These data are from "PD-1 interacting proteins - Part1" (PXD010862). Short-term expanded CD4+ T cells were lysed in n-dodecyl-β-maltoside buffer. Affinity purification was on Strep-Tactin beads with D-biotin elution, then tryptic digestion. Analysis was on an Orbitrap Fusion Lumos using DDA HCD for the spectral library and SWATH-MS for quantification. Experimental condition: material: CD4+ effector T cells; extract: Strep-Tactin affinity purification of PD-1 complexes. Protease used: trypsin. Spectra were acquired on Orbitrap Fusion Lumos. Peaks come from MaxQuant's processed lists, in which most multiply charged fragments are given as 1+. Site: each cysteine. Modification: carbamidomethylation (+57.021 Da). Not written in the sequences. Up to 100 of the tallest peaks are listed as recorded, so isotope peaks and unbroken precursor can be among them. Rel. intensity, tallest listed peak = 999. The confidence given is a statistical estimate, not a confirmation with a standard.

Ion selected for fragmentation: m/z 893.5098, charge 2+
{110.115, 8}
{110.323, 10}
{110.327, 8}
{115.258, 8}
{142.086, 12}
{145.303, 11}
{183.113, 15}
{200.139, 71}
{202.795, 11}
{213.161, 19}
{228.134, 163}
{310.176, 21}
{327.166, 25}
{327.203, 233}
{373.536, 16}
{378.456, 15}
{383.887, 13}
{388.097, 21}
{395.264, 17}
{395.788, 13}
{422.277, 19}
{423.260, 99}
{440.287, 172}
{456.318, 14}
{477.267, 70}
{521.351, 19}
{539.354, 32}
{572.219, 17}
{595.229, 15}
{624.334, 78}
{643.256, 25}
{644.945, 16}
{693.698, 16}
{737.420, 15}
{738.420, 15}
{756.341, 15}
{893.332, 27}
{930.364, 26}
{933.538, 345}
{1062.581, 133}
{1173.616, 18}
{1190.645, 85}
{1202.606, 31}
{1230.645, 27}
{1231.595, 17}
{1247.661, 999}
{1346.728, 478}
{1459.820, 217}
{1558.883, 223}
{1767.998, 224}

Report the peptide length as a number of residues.
17 residues in total.

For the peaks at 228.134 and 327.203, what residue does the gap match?
Observed 99.069, residue mass 99.068, matched to valine (V).

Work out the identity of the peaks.
y5 at 477.267 | y6 +F at 624.334 | y7 +L at 737.420 | y9 +PV at 933.538 | y10 +E at 1062.581 | y11 +Q at 1190.645 | y12 +G at 1247.661 | y13 +V at 1346.728 | y14 +L at 1459.820 | y15 +V at 1558.883 | b2 +QV at 228.134 | b3 +V at 327.203 | b4 +L at 440.287 | b5 +V at 539.354 | y11-NH3 at 1173.616 | y12-NH3 at 1230.645 | b3-NH3 at 310.176 | b4-H2O at 422.277 | b4-NH3 at 423.260 | a2 at 200.139 | int(VL) at 213.161

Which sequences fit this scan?
QVVLVGQEPVLFSGSVK (secure)

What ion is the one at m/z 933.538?
The peak at m/z 933.538 is assigned to y9, which represents the last 9 residues (PVLFSGSVK), charge 1+.

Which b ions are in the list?
b2, b3, b4 and b5.